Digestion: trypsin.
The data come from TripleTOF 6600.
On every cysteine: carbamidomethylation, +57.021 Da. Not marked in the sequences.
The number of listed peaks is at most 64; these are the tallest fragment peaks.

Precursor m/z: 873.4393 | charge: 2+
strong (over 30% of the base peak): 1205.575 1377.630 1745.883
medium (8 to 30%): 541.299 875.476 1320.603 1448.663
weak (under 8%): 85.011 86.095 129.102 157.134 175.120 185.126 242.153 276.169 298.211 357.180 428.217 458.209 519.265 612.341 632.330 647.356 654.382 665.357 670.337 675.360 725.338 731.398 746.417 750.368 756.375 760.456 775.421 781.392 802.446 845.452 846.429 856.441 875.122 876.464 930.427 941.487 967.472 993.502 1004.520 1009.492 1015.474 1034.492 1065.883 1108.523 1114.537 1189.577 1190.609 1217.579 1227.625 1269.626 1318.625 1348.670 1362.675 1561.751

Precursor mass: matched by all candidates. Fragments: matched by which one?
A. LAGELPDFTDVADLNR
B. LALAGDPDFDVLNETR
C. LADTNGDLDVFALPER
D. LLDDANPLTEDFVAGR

B fits best. Tally of matched b and y ions: 5 for A, 19 for B, 4 for C and 1 for D.

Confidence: high
Ions assigned:
* 175.120 = y1
* 276.169 = y2
* 632.330 = y5
* 731.398 = y6
* 846.429 = y7
* 993.502 = y8
* 1108.523 = y9
* 1205.575 = y10
* 1320.603 = y11
* 1377.630 = y12
* 1448.663 = y13
* 1561.751 = y14
* 781.392 = y14++
* 185.126 = b2
* 298.211 = b3
* 541.299 = b6
* 1015.474 = b10
* 1114.537 = b11
* 1227.625 = b12
* 157.134 = a2
* 86.095 = imm(L/I)